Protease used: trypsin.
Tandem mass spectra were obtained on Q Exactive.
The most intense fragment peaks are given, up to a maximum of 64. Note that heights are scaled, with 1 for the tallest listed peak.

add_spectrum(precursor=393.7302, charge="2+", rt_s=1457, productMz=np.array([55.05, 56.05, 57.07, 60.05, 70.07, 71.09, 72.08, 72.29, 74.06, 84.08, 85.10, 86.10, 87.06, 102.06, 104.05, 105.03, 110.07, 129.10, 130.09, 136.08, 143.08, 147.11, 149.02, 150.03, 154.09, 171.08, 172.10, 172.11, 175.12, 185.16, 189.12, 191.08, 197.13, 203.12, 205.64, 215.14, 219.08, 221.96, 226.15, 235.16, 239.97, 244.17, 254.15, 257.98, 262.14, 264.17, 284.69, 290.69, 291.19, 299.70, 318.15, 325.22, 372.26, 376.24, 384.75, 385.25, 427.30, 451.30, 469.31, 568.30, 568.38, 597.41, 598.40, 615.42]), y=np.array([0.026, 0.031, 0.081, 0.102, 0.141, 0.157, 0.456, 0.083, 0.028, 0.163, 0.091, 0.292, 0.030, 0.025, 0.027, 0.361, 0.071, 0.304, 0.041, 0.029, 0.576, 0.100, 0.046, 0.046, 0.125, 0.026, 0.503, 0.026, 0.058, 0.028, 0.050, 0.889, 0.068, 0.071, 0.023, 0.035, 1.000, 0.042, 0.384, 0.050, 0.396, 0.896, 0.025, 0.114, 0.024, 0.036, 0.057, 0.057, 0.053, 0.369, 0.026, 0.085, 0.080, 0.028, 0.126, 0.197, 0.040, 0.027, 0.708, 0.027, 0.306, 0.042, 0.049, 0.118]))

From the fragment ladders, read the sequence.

For the precursor at m/z 393.7302 in charge state 2+, the neutral mass is 785.446 Da.

Beginning at water plus a proton (19.018), read the y ions from the C-terminus:
y1 147.11: +128.09 = K
y2 244.17: +97.06 = P
y3 372.26: +128.09 = K
y4 469.31: +97.05 = P
y5 568.38: +99.07 = V
From the final y ion to the whole peptide (MH+): 218.07 = tentatively A + M(+15.99), or M + S, order unknown

With a proton (1.007) as the starting point, the b ladder from the N-terminus reads:
b2 219.08: +218.07 = tentatively A + M(+15.99), or M + S, order unknown
b3 318.15: +99.07 = V

So far the sequence reads <218.07>VPKPK, with masses in place of the unread parts.

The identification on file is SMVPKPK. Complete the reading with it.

Gap 218.07 -> SM (218.073)
The peptide's calculated mass is 785.447 Da.

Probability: 99%
Marked peaks: 60.05 a1 | 70.07 Imm-P | 72.08 Imm-V | 84.08 Imm-K-NH3 | 104.05 Imm-M | 129.10 y1-H2O | 130.09 y1-NH3 | 147.11 y1 | 191.08 a2 | 197.13 internal VP | 219.08 b2 | 226.15 y2-H2O | 235.16 y4(2+) | 244.17 y2 | 284.69 y5(2+) | 318.15 b3 | 325.22 internal VPK | 372.26 y3 | 451.30 y4-H2O | 469.31 y4 | 568.38 y5